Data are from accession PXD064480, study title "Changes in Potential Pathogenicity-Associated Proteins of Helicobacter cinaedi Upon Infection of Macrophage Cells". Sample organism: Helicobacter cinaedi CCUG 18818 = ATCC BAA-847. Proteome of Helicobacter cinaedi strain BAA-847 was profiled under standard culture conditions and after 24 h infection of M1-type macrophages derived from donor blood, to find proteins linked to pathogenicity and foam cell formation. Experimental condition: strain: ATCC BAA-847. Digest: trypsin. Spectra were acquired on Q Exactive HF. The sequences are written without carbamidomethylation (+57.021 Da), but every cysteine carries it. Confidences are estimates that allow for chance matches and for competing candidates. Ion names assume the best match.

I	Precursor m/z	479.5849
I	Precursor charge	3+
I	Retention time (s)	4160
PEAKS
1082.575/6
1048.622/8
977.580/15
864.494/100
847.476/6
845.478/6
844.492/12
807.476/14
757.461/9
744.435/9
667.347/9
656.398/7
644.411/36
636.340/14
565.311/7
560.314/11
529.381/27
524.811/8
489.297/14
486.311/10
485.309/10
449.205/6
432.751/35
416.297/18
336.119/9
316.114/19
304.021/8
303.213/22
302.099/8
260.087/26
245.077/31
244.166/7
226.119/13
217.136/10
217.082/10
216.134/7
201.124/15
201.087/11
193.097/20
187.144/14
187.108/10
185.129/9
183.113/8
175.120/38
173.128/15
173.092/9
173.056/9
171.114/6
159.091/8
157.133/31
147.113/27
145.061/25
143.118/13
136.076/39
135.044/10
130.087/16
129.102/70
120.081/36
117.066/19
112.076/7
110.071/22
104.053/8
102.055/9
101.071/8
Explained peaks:
y1 +R 175.120
y2 +K 303.213
y3 +I 416.297
y4 +I 529.381
y5 +D 644.411
y6 +Y 807.476
y7 +G 864.494
y7(2+) 432.751
y8 +I 977.580
y8(2+) 489.297
y9 +A 1048.622
y9(2+) 524.811
b2 +SG 145.061
b3 +D 260.087
y7-NH3 847.476
a2 117.066
IG-CO internal 143.118
AI-CO internal 157.133
IG internal 171.114
GD internal 173.056
EA-CO internal 173.092
AI internal 185.129
EA internal 201.087
DE-CO internal 217.082
DE internal 245.077
GDE internal 302.099
DEA internal 316.114
GYD internal 336.119
IGYD internal 449.205
imm(E) 102.055
imm(Y) 136.076
Likeliest peptide: SGDEAIGYDIIKR
Probability: 99%
Elemental formula: C62H101N17O22; Mass error: +1.5 ppm; Share of listed intensity explained: 58%; Bond coverage: 11 of 12; Termini: one end was not made by the enzyme; Order not shown by the fragments: S1-G2